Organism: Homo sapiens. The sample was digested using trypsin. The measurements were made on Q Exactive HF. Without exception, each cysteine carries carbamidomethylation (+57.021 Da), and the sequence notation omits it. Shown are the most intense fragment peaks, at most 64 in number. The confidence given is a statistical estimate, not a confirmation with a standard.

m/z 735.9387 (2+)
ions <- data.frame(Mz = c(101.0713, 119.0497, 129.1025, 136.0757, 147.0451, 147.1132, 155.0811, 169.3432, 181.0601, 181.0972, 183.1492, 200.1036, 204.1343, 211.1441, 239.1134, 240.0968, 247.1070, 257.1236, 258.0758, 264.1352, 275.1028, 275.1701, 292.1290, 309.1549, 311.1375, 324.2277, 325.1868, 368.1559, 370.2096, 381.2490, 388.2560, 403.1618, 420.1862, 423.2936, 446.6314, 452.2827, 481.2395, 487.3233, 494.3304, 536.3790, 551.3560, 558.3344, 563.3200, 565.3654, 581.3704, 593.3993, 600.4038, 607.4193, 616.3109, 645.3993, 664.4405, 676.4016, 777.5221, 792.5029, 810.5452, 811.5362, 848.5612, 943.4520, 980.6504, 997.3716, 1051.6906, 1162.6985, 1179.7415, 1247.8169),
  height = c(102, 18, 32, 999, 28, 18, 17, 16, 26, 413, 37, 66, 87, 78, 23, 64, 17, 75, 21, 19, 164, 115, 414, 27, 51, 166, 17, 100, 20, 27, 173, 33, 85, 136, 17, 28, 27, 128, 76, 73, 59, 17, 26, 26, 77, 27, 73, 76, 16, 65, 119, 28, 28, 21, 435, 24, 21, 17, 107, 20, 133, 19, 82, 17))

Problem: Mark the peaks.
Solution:
147.11: y1
204.13: y2
275.17: y3
388.26: y4
487.32: y5
600.40: y6
810.55: y8
980.65: y10
1051.69: y11
1179.74: y12
292.13: b2
420.19: b3
129.10: y1-18
275.10: b2-17
403.16: b3-17
264.14: a2
183.15: LP-28 internal
200.10: QA internal
211.14: LP internal
257.12: QQ internal
324.23: LPL internal
370.21: QAGL internal
381.25: GLPL internal
423.29: PLIV internal
536.38: PLIVL internal
607.42: PLIVLA internal
101.07: imm(Q)
136.08: imm(Y)

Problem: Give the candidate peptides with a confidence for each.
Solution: YQQAGLPLIVLAGK, very strong, 99%

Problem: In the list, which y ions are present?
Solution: y1, y2, y3, y4, y5, y6, y8, y10, y11 and y12.